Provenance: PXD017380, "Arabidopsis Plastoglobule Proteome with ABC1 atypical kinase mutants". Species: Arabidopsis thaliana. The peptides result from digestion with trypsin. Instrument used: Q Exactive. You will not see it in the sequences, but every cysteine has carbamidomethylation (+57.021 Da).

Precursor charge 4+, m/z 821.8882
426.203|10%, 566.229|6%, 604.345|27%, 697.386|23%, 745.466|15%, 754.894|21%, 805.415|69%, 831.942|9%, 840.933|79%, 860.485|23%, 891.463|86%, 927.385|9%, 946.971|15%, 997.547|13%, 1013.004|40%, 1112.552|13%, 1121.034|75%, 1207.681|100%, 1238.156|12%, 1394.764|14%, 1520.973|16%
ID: NGDNTVNETVSEDQTATDGEPLHDVETIKR
Match confidence: 90%
Theoretical neutral mass: 3283.5077 Da | Matched intensity: 89% | Cleavages seen: 11 of 29 | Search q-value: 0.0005
Interpreted peaks:
- y10++, 604.345
- y12++, 697.386
- y6, 745.466
- y13++, 754.894
- y14++, 805.415
- y15-H2O++, 831.942
- y15++, 840.933
- y7, 860.485
- y16++, 891.463
- b9-H2O, 927.385
- y17-NH3++, 946.971
- y8, 997.547
- y18++, 1013.004
- y20++, 1121.034
- y10, 1207.681